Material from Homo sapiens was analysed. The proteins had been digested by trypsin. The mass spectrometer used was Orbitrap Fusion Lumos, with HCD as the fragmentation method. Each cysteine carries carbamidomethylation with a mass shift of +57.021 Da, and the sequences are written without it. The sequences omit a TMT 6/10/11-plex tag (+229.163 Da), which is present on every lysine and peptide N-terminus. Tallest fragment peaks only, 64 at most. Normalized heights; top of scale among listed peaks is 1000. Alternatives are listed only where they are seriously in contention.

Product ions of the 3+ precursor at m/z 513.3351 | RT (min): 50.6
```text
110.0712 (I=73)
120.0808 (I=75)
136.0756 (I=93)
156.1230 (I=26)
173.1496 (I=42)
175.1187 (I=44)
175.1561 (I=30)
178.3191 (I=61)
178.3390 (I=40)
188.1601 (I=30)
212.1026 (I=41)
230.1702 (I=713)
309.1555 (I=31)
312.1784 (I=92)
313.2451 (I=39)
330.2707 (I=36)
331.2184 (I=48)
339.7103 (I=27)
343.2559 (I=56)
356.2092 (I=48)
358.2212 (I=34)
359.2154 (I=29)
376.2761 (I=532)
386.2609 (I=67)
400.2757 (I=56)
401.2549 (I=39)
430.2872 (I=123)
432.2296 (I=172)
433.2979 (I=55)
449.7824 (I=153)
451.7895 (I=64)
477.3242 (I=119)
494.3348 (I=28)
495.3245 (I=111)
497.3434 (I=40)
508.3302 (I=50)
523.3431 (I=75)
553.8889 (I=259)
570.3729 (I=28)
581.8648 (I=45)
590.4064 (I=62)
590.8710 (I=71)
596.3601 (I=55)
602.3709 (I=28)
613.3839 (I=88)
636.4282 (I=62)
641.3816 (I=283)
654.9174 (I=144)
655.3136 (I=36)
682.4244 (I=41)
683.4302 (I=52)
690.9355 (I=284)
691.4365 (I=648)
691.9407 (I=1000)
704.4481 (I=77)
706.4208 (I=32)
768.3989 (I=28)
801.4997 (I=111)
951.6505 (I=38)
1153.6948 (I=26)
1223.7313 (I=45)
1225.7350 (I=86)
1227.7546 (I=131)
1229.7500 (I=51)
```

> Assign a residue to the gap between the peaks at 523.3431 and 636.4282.
For a gap of 113.0851, the match is leucine or isoleucine (L/I), with residue mass 113.0841.

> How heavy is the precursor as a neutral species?
Result 1536.983 Da; calc: (m/z − 1.00728) × 3.

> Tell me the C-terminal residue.
The residue is lysine (K).

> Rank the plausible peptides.
- SDIKLFK - secure

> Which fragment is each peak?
{"230.1702": "intact tag", "376.2761": "y1", "553.8889": "y5++", "432.2296": "b2", "120.0808": "F immonium", "523.3431": "y2", "451.7895": "b4++", "636.4282": "y3", "508.3302": "b5++", "581.8648": "b6++", "497.3434": "y4++"}

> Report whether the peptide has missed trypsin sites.
Yes, 1; the enzyme did not cut after K4.

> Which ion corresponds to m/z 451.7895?
At m/z 451.7895: b4++, corresponding to the first 4 residues (SDIK), charge 2+.

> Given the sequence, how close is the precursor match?
The error is -0.9 ppm relative to the theoretical m/z of 513.3355.